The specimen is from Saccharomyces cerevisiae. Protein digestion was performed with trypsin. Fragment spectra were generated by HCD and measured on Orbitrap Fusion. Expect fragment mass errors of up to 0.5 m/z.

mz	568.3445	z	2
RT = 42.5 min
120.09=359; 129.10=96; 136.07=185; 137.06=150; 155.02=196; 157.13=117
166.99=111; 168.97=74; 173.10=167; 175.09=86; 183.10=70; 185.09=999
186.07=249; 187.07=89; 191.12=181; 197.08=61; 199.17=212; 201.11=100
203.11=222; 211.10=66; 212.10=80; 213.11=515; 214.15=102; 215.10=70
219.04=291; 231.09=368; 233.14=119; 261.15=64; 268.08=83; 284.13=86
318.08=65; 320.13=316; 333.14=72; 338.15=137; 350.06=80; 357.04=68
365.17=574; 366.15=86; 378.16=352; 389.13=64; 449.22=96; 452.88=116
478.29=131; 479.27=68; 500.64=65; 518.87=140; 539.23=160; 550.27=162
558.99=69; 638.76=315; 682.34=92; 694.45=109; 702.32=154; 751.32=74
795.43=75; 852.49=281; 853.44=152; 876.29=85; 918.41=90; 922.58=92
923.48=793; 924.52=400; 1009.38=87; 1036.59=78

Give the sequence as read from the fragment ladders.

Precursor m/z = 568.3445, charge = 2+, neutral mass = 1134.674 Da.

y ions, from the C-terminus, starting at water plus a proton (19.018):
y? 155.02: +136.00 = a gap, not read here
y? 268.08: +113.06 = L/I
y? 365.17: +97.09 = P
y? 478.29: +113.12 = L/I
y? 694.45: +216.16 = a gap that fits D + T, or E + S (order open)
y? 795.43: +100.98 = T
y? 852.49: +57.06 = G
y? 923.48: +70.99 = A
y? 1036.59: +113.11 = L/I
Step from the final y ion to the whole peptide (MH+): 99.09 = V

b ions in order from the N-terminus, measured from a proton (1.007):
b2 213.11: +212.10 = a gap that fits D + P, or L/I + V (order open)
b3 284.13: +71.02 = A

These steps get as far as VLAGT<216.16>LPL<136.00>, leaving the gaps open. I and L are not distinguished.

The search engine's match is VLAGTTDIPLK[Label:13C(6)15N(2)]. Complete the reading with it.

Gap 216.16 -> TD (216.075)
Gap 136.00 -> K[Label:13C(6)15N(2)] (136.109)
The peptide's calculated mass is 1134.674 Da.

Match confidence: confident, 99%
Interpreted peaks:
155.02  y(1)
268.08  y(2)
365.17  y(3)
478.29  y(4)
694.45  y(6)
795.43  y(7)
852.49  y(8)
923.48  y(9)
1036.59  y(10)
518.87  y(10)^2
213.11  b(2)
284.13  b(3)
185.09  a(2)
366.15  y(3) iso1
853.44  y(8) iso1
924.52  y(9) iso1